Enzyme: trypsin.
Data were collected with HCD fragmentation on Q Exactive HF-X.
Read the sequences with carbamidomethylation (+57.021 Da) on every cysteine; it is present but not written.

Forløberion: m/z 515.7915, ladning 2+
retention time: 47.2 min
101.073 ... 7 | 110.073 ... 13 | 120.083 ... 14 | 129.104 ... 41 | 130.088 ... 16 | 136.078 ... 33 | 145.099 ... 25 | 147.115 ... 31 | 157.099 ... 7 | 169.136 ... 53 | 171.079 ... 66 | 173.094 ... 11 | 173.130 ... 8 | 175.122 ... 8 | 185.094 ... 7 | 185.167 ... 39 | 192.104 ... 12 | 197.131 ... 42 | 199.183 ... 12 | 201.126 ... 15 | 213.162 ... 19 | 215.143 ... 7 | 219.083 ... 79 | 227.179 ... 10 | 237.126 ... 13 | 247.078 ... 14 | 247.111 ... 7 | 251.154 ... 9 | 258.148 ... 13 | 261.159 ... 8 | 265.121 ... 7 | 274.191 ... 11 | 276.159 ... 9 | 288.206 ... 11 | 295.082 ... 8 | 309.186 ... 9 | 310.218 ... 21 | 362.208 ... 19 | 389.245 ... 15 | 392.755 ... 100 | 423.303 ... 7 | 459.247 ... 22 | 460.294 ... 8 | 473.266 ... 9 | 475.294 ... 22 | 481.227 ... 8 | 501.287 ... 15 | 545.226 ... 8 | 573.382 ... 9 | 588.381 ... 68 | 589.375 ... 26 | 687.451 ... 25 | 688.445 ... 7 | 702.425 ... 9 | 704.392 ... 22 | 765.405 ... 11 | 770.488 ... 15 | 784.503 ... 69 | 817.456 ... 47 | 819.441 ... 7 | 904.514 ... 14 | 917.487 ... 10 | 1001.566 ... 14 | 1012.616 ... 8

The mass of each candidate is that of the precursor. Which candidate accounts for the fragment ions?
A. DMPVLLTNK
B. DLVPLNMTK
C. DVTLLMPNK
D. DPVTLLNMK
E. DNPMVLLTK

A = DMPVLLTNK. Tally of matched b and y ions: 9 for A, 1 for B, 2 for C, 1 for D and 1 for E.

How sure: 0.99
Fragment ions:
147.12 y1
261.16 y2
362.21 y3
475.29 y4
588.38 y5
687.45 y6
784.50 y7
392.76 y7(2+)
247.08 b2
129.10 y1-18
130.09 y1-17
219.08 a2
310.22 int PVL
423.30 int PVLL
Likely co-fragmented peptide: M(ox)M(ox)LHPSIDSLLEK [z=3] - y2 276.16, b2 295.08, y3 389.25, b4 545.23, y6 704.39, y8 904.51, y9 1001.57